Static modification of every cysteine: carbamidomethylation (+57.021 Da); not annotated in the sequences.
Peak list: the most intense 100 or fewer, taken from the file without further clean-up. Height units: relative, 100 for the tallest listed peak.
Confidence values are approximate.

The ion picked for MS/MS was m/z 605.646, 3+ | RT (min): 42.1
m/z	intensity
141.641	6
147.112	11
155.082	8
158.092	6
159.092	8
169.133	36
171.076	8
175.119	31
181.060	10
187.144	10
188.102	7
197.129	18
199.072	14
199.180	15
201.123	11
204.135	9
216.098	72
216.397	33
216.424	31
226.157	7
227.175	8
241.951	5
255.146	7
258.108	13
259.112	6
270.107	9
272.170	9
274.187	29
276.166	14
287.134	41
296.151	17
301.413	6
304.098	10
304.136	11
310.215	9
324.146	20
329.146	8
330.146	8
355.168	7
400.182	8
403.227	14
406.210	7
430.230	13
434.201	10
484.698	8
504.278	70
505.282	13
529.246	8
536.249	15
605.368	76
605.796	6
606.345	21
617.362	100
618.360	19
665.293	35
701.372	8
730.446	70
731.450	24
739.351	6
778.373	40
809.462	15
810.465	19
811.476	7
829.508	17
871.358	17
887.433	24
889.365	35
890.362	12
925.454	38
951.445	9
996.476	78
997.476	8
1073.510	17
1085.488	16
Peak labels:
mz,ion
175.119,y1 +R
274.187,y2 +V
403.227,y3 +E
504.278,y4 +T
617.362,y5 +L
730.446,y6 +L
829.508,y7 +V
889.365,b10
1085.488,b12 +PV
158.092,y1-NH3
171.076,b2-H2O
871.358,b10-H2O
310.215,internal-PVL
505.282,y4 M+1
618.360,y5 M+1
731.450,y6 M+1
890.362,b10 M+1
Potential peptides: {"TSGHSTSSSGPVLLTEVR": "90%"}
Calculated mass: 1813.9170 Da
Matched intensity: 33%
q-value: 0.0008
Source protein: Laminin subunit gamma 3 (LAMC3, F1N0T1)
Taxon: Bos taurus
Looks chimeric with: ADAAAPPPPFVR (2+, m/z 604.82): b3 258.108, b4 329.146, b5 400.182, y7 809.462

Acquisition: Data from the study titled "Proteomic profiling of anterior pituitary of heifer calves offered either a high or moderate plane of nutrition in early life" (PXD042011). Sample origin: Bos taurus. Sample details: material: anterior pituitary; time: 21 weeks of age. Peptides were generated by digestion with trypsin. Instrument: Q Exactive HF, HCD.